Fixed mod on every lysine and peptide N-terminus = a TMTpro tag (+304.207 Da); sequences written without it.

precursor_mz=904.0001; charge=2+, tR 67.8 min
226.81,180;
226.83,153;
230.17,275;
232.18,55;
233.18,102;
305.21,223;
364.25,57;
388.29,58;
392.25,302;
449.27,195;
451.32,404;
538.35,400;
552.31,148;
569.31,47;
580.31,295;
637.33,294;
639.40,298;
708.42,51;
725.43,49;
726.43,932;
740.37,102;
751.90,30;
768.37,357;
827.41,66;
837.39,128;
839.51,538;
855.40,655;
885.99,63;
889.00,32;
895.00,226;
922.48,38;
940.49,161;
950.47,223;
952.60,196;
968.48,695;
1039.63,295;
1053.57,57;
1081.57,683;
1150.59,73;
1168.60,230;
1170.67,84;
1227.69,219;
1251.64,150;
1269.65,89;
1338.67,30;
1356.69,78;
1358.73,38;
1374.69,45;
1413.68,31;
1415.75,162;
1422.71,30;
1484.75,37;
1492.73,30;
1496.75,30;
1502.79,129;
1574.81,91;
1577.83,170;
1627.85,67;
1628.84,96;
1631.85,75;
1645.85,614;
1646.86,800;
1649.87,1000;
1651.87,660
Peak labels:
726.43  y4
968.48  b7
1081.57  b8
855.40  b6
839.51  y5
451.32  y1
538.35  y2
768.37  b5
392.25  b1
639.40  y3
580.31  b3
1039.63  y7
637.33  b4
1168.60  b9
895.00  prec-H2O^2+
305.21  whole tag
950.47  b7-H2O
1227.69  y9
952.60  y6
449.27  b2
1415.75  y11
940.49  a7
1251.64  b10-H2O
552.31  a3
837.39  b6-H2O
740.37  a5
1269.65  b10
1170.67  y8
1356.69  b11
1150.59  b9-H2O
827.41  a6
364.25  a1
1053.57  a8
708.42  y4-H2O
1358.73  y10
1338.67  b11-H2O
Match: SGMGMSIISTSK (prob. 99%)
Chemical formula: C64[13C]14H137N15[15N]4O24S2
Intensity explained: 65%
Bonds covered: 11 of 11
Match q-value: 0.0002
Source protein: Small ribosomal subunit protein uS8 (rpsH, Q6MJ26)
Location: 96-107
Measured neutral mass: 1805.986 Da
Order not shown by the fragments: none

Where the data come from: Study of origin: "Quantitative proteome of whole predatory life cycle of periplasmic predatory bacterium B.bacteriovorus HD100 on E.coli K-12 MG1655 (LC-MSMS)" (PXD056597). This one is from Bdellovibrio bacteriovorus HD100. Conditions of this sample: strain: HD100 and K-12 MG1655; material: cell pellet; genotype: wild type; medium: Ca/HEPES buffer. Protein cleavage by trypsin. Mass spectrometer used: Orbitrap Fusion Lumos.